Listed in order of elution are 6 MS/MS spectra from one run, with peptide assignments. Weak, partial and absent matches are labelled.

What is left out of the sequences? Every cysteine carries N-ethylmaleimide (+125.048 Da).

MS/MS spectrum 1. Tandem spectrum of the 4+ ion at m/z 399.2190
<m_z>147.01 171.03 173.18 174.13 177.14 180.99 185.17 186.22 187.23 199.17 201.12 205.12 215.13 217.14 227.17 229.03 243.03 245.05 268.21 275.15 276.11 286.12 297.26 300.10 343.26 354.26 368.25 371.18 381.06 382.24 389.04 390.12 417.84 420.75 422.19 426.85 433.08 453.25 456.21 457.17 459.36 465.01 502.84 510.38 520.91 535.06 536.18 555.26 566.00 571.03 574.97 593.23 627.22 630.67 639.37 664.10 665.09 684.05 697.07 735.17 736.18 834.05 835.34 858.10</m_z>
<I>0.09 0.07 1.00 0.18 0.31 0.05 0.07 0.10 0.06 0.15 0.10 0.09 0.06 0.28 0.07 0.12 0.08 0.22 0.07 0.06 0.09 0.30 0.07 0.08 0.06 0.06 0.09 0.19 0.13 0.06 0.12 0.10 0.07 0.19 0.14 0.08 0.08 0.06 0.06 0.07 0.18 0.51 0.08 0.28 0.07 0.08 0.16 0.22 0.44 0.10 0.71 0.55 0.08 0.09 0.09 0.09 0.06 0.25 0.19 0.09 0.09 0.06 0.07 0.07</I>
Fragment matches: 147.01 = y1 | 173.18 = a2 | 201.12 = b2 | 268.21 = y4(2+) | 275.15 = y2 | 368.25 = y6(2+) | 371.18 = b7-H2O(2+) | 417.84 = y7(2+) | 422.19 = y3 | 426.85 = y11(3+) | 456.21 = b9-H2O(2+) | 465.01 = y12(3+) or b9(2+) | 502.84 = y13(3+) | 510.38 = y9(2+) | 520.91 = b10-H2O(2+) | 566.00 = y10-H2O(2+) | 574.97 = y10(2+) | 639.37 = y11(2+) | 697.07 = y12(2+)
ID: SIDEEGKVAEIFKK as its M+1 isotope
Probability correct: 0.99
Could also be: none in contention
PTMs: none
Formula: C71H117N17O24

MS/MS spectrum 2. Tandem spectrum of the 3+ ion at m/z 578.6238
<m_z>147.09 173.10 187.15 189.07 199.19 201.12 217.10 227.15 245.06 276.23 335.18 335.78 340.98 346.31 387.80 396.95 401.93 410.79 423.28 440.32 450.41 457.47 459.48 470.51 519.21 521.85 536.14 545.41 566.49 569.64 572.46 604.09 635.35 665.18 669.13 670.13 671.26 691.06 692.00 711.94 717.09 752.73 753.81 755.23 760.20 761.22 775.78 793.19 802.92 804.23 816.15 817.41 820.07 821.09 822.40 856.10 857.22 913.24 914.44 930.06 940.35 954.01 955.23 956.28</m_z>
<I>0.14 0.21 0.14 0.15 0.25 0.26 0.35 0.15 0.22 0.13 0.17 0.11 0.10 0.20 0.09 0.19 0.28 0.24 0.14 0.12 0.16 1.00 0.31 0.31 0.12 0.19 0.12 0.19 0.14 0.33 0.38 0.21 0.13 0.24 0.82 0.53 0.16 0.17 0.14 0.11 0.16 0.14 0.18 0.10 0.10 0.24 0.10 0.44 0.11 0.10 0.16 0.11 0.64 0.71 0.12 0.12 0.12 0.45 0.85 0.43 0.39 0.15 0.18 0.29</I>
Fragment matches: 147.09 = y1 | 335.18 = y5(2+) | 410.79 = b6(2+) | 457.47 = y7(2+) | 459.48 = b7(2+) | 521.85 = y8(2+) | 669.13 = y5 | 691.06 = b5 | 802.92 = y12(2+) | 816.15 = y6 | 820.07 = b6 | 913.24 = y7
ID: QRYWGEPFPVYYK as its M+1 isotope
Probability correct: 0.90
Could also be: none in contention
PTMs: none
Formula: C86H113N19O20

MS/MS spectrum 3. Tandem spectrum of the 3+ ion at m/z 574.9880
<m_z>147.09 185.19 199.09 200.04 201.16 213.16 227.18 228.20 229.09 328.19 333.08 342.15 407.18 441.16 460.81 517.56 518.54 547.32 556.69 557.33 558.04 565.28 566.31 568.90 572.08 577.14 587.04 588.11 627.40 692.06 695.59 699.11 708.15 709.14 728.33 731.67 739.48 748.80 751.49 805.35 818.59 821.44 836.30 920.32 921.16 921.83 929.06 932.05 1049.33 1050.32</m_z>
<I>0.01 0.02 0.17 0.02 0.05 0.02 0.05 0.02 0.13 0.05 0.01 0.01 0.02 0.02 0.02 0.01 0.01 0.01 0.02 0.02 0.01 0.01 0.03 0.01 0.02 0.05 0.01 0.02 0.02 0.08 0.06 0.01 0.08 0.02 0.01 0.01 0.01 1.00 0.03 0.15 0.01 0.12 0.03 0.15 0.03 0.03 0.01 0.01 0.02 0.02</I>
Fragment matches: 199.09 = a2 | 227.18 = b2 | 692.06 = y11(2+) | 695.59 = b11(2+) | 748.80 = y12(2+) | 805.35 = y13(2+)
ID: LILERPLYEYVGEK as its M+1 isotope
Probability correct: 0.80
Could also be: none in contention

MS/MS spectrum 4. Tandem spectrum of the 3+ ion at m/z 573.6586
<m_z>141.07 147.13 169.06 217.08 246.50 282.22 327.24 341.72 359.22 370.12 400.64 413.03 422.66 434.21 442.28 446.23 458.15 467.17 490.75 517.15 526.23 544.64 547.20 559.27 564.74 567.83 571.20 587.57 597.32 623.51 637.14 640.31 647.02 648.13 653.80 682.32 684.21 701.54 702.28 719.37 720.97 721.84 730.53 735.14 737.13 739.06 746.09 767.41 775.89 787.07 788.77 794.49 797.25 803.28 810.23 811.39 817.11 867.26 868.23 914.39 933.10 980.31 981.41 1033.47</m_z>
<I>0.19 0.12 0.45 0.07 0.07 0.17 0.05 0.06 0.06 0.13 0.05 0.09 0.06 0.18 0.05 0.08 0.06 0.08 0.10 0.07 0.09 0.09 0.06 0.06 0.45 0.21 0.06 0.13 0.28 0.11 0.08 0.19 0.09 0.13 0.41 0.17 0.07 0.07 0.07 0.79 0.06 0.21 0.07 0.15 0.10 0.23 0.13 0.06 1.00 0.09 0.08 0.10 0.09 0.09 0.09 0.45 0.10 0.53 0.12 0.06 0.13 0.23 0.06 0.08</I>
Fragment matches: 141.07 = a2 | 147.13 = y1 | 169.06 = b2 | 282.22 = b3 | 341.72 = y6(2+) | 413.03 = b4 | 434.21 = y8(2+) | 446.23 = y4 | 490.75 = y9(2+) | 526.23 = b5 | 567.83 = p-H2O(3+) | 597.32 = y11(2+) | 637.14 = b12(2+) | 640.31 = b6 | 653.80 = y12(2+) | 682.32 = y6 | 719.37 = y13(2+) | 775.89 = y14(2+) | 787.07 = b15(2+) | 810.23 = y7 | 811.39 = y15(2+) | 867.26 = y8 | 868.23 = y8 iso1
ID: PAIMLNVLGQHVEAVK
Probability correct: 0.99
Could also be: none in contention
PTMs: none
Formula: C77H131N21O21S

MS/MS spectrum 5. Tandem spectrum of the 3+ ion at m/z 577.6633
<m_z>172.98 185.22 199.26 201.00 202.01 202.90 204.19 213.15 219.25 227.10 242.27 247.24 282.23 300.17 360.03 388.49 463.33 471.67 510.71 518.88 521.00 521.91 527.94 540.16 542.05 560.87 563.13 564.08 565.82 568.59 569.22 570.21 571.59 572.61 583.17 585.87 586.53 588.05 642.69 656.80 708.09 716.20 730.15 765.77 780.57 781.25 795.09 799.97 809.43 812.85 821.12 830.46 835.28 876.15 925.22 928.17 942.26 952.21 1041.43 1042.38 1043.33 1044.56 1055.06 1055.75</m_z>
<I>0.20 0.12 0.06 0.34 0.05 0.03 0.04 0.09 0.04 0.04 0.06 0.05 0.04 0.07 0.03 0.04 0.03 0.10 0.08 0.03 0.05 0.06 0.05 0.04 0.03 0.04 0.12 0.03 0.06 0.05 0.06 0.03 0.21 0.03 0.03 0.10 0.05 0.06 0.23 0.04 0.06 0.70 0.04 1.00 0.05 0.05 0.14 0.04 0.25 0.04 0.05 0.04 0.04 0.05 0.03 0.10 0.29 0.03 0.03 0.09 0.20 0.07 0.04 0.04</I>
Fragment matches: 172.98 = a2 | 201.00 = b2 | 204.19 = y2 | 471.67 = y13-H2O(3+) | 510.71 = y14(3+) | 563.13 = b10-NH3(2+) or b10-H2O(2+) | 585.87 = y11(2+) | 642.69 = y12(2+) | 716.20 = y13(2+) | 765.77 = y14(2+) | 1042.38 = y10 | 1043.33 = b9
ID: AEVFLKPEEVSLAIGK as its M+1 isotope
Probability correct: 0.99
Could also be: none in contention
PTMs: none
Formula: C80H132N18O24

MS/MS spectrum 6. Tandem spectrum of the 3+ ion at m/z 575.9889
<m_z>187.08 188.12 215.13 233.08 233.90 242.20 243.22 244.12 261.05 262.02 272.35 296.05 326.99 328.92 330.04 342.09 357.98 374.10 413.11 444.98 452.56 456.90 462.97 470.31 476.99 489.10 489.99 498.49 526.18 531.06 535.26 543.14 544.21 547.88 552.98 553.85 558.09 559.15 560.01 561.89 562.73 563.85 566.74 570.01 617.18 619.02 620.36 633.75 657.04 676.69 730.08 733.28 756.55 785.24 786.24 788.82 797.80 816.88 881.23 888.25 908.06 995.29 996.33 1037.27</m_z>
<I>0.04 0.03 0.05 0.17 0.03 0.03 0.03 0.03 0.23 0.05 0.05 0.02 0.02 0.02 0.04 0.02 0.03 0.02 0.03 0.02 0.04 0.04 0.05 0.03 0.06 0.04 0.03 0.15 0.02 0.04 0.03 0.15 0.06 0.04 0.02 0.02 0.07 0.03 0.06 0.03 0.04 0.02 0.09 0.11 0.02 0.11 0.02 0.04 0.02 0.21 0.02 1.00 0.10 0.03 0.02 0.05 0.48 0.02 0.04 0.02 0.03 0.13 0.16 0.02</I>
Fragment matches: 233.08 = a2 | 261.05 = b2 | 374.10 = b3 | 498.49 = y9(2+) | 535.26 = b9(2+) | 543.14 = y5 | 544.21 = y5 iso1 | 619.02 = y11(2+) | 676.69 = y12(2+) | 733.28 = y13(2+) | 785.24 = y7 | 797.80 = y14(2+) | 995.29 = y9
ID: MELDLKPIELPGIEK as its M+1 isotope
Probability correct: 0.99
Could also be: none in contention
PTMs: none
Formula: C78H133N17O24S

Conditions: Proteolytic enzyme: trypsin. Fragment spectra were generated by HCD and measured on Orbitrap Fusion Lumos. Fragment m/z values are accurate only to about 0.5.